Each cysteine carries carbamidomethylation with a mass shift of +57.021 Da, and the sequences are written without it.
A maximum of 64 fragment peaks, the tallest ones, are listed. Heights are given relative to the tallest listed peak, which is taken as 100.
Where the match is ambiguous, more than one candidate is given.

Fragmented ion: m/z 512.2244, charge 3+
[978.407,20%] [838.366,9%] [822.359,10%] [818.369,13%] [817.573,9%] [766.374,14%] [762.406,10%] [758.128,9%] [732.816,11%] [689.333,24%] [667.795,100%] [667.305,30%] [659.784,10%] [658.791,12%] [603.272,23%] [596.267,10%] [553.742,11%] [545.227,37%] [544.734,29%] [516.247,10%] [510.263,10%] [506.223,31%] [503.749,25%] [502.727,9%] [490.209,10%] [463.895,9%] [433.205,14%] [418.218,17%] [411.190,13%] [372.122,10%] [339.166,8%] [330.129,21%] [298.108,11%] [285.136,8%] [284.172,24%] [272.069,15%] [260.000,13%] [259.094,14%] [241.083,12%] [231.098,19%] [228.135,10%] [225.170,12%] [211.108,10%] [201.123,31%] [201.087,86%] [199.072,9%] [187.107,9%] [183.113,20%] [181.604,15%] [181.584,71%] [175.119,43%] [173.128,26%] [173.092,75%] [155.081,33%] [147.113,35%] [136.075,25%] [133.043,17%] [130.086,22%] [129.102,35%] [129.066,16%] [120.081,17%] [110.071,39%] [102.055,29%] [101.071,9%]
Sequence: AEEVQCEGNSFHK
Reliability: 0.99
Modifications: only the fixed ones
Calculated mass: 1533.6518 Da
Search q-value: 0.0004
Protein: Cysteine and glycine-rich protein 1 (CSRP1, P21291)
Residues: 20-32
Species: Homo sapiens
Neutral mass: 1533.651 Da
Residues the ladder does not order: A1-E2, G8-F11
Ion assignments:
  667.795 y_11²⁺
  201.087 b_2
  173.092 a_2
  110.071 H immonium
  545.227 y_9-NH3²⁺
  147.113 y_1
  129.102 y_1-H2O
  506.223 prec-H2O³⁺
  544.734 y_9-H2O²⁺
  102.055 E immonium
  689.333 y_6
  284.172 y_2
  603.272 y_10²⁺
  130.086 y_1-NH3
  330.129 b_3
  978.407 y_8
  231.098 EE-CO internal
  120.081 F immonium
  133.043 C(cam) immonium
  259.094 EE internal
  818.369 y_7
  411.190 b_4-H2O
  658.791 y_11-H2O²⁺
  241.083 EE-H2O internal
  553.742 y_9²⁺
  228.135 VQ internal
  101.071 Q immonium
  285.136 FH internal

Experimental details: Organism of origin: Homo sapiens. Conditions of this sample: material: sural nerve tissue, fresh frozen; extract: RIPA buffer, Bullet Blender. The proteins underwent trypsin digestion. How were the spectra acquired? On Orbitrap Eclipse, using HCD.